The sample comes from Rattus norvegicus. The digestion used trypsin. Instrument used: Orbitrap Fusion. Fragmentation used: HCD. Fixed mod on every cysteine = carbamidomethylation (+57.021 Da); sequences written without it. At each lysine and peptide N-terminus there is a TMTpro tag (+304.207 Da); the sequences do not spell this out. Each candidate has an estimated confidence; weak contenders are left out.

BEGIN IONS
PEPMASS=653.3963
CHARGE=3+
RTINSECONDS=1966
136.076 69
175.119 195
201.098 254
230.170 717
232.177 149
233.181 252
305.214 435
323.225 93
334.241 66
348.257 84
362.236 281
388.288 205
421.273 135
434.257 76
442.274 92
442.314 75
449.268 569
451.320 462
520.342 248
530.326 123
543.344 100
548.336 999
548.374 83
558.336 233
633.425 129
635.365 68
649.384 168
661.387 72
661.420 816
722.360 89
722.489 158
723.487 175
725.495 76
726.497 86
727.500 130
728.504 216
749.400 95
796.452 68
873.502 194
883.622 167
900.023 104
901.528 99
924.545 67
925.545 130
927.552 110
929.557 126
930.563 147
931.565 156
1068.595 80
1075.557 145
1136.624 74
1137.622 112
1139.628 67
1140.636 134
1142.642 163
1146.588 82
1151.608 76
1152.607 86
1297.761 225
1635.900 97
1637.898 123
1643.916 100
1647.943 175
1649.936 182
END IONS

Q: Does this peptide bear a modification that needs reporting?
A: No, there is none to report.

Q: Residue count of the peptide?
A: It has 10 residues.

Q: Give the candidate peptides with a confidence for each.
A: GSVLPDSDKK (confident)

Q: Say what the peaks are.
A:
305.214	whole tag
334.241	a1
362.236	b1
421.273	a2
442.314	y2 2+
449.268	b2
451.320	y1
520.342	a3
530.326	b3-H2O
543.344	y4 2+
548.336	b3
633.425	a4
635.365	internal SDK
649.384	y6 2+
661.420	b4
873.502	b6
883.622	y2
1075.557	b8
1297.761	y6

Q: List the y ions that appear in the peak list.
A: y1, y2, y4 and y6.

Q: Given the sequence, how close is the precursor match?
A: Taking 653.3961 as the calculated m/z, the error equals +0.3 ppm.

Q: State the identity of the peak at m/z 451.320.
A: The ion observed at m/z 451.320 is y1. It represents the last residue (K), charge 1+.

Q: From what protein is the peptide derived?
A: Sterol carrier protein 2 (Scp2, P11915), residues 483 to 492 (not unique: other genes encoding it, 1).